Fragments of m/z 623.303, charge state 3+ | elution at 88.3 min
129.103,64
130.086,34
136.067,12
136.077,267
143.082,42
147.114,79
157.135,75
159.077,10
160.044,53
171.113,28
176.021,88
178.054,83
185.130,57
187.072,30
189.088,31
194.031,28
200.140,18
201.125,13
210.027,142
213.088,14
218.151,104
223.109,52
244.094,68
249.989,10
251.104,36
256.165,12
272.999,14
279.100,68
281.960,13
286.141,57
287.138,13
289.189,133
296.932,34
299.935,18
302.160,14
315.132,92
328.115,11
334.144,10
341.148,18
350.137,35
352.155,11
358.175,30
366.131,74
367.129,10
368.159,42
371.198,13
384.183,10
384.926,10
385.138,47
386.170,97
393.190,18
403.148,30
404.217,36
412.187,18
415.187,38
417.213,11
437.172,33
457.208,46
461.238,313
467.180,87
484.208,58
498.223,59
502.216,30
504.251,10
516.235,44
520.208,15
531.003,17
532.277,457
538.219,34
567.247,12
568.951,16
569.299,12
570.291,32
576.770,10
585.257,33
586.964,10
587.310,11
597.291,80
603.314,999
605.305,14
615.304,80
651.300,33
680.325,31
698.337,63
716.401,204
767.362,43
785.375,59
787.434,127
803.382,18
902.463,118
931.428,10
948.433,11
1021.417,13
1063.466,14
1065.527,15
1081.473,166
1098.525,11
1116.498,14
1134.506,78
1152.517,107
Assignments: y_7 at 603.31; y_6 at 532.28; y_5 at 461.24; imm(Y) at 136.08; y_8 at 716.40; b_10 at 1081.47; y_3 at 289.19; y_9 at 787.43; y_10 at 902.46; b_11 at 1152.52; y_2 at 218.15; int AAGD at 315.13; int TSYD at 467.18; b_6 at 615.30; b_6-H2O at 597.29; y_1 at 147.11; b_11-H2O at 1134.51; int AI-CO at 157.14; int SYD at 366.13; int AGD at 244.09; int YD at 279.10; y_1-H2O at 129.10; b_7-H2O at 698.34; b_5-H2O at 498.22; b_8-H2O at 785.38; b_3 at 286.14; int AI at 185.13; int SY-CO at 223.11; b_5 at 516.24; int AA at 143.08; b_4 at 415.19; int SY at 251.10; y_4 at 404.22; int YDA at 350.14; y_1-NH3 at 130.09; int SYDA at 437.17; int TS at 189.09; int DA at 187.07; int GDET at 403.15; b_2 at 171.11; b_8 at 803.38; y_2-H2O at 200.14; y_11 at 1065.53; y_7++ at 302.16; b_10-H2O at 1063.47; int DAIA at 371.20; y_2-NH3 at 201.13; int AIA at 256.17; b_9-H2O at 948.43; a_6 at 587.31; int TSY at 352.16; int DA-CO at 159.08; int TSY-H2O at 334.14
Candidates, best first:
1) IGDETVTSYDAIAAGDAAK, 99%
PTMs: none | Molecular formula: C79H126N20O32 | Calculated monoisotopic mass: 1866.8847 Da | Share of listed intensity explained: 78% | Neutral mass: 1866.887 Da | Order taken from the database: I1-G2, T7-S8

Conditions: The protein sample was treated with trypsin for digestion. The instrument was Q Exactive.